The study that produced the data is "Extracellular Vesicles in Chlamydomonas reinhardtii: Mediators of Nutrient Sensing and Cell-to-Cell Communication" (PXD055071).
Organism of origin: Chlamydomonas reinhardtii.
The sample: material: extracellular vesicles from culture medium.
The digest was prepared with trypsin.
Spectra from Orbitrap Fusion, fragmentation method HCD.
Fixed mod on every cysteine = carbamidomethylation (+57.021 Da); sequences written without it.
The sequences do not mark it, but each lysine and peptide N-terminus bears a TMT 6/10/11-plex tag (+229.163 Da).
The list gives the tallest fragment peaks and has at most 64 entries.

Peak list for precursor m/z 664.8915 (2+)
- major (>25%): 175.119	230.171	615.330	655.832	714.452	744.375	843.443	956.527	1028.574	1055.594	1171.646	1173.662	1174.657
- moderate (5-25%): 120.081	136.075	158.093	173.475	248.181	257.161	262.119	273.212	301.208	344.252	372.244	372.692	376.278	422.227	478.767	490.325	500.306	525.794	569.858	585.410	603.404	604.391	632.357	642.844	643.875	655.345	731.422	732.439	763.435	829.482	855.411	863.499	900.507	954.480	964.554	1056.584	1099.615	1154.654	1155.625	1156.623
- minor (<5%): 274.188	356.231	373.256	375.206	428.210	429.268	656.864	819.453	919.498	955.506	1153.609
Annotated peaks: 175.119 [y_1]; 274.188 [y_2]; 373.256 [y_3]; 585.410 [y_5]; 714.452 [y_6]; 829.482 [y_7]; 1028.574 [y_10]; 301.208 [b_1]; 372.244 [b_2]; 429.268 [b_3]; 500.306 [b_4]; 615.330 [b_5]; 744.375 [b_6]; 843.443 [b_7]; 956.527 [b_8]; 1055.594 [b_9]; 1154.654 [b_10]; 158.093 [y_1-17]; 257.161 [y_2-17]; 356.231 [y_3-17]; 273.212 [a_1]; 344.252 [a_2]; 230.171 [tag ion]
Possible identities:
1. AAGADEVIVVR, secure, 99%
Modifications: only the fixed ones; Calculated mass: 1327.7663 Da; Mass error: +1.6 ppm; Share of listed intensity explained: 49%; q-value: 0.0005; Species: Chlamydomonas reinhardtii; Precursor neutral mass: 1327.768 Da